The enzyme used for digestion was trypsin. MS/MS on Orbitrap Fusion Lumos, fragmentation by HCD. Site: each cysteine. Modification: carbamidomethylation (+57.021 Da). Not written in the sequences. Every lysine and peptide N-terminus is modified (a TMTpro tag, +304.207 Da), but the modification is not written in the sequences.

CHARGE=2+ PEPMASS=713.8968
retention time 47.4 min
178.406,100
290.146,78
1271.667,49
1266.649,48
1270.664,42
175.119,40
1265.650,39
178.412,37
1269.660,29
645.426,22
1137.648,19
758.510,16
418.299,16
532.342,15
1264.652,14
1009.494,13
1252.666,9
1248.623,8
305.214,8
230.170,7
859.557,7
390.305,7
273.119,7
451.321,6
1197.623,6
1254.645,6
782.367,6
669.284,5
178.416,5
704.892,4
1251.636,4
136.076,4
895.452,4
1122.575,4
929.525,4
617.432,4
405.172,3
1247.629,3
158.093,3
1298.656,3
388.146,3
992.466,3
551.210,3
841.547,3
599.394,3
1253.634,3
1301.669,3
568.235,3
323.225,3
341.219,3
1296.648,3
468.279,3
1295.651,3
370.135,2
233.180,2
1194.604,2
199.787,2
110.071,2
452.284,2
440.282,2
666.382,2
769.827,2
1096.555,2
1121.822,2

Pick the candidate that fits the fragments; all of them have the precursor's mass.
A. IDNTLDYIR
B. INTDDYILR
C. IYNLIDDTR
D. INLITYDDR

INLITYDDR, labeled D.

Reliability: firm, 99%
Fragment matches:
136.076: Y immonium
158.093: y1-NH3
175.119: y1
273.119: y2-NH3
290.146: y2
305.214: whole tag
341.219: int NLI
388.146: y3-NH3
390.305: a1
405.172: y3
418.299: b1
532.342: b2
551.210: y4-NH3
568.235: y4
617.432: a3
645.426: b3
669.284: y5
704.892: precursor-H2O(2+)
758.510: b4
782.367: y6
841.547: b5-H2O
859.557: b5
895.452: y7
992.466: y8-NH3
1009.494: y8
1137.648: b7
1252.666: b8